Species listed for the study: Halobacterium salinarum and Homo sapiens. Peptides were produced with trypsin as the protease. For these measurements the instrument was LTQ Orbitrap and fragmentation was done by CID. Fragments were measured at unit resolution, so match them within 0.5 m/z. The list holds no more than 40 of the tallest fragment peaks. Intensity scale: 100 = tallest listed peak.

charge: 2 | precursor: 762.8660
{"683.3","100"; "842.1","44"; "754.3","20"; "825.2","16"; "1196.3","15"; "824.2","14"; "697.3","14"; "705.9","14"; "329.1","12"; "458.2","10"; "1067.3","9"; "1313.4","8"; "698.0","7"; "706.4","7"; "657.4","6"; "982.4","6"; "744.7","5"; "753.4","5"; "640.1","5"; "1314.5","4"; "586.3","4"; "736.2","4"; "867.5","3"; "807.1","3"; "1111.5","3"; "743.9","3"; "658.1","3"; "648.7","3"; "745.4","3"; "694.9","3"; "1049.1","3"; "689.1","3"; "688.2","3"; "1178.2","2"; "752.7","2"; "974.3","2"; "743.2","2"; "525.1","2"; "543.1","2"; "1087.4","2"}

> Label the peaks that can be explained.
329.1 y3 +PGR
458.2 y4 +E
586.3 y6 +GA
683.3 y7 +P
867.5 y9 +LA
982.4 y10 +D
1111.5 y11 +E
648.7 y13++ +NA
543.1 b5
658.1 b6 +D
842.1 b8 +LA
1067.3 b11 +PGA
1196.3 b12 +E
736.2 y8-H2O
525.1 b5-H2O
640.1 b6-H2O
753.4 b7-H2O
824.2 b8-H2O
825.2 b8-NH3

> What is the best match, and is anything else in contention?
EVNAEDLAPGAEPGR
Confidence: 0.99

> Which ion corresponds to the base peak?
m/z 683.3: y7, the last 7 residues (PGAEPGR), charge 1+.

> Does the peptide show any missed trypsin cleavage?
No missed sites.

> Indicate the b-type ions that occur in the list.
b5, b6, b8, b11 and b12.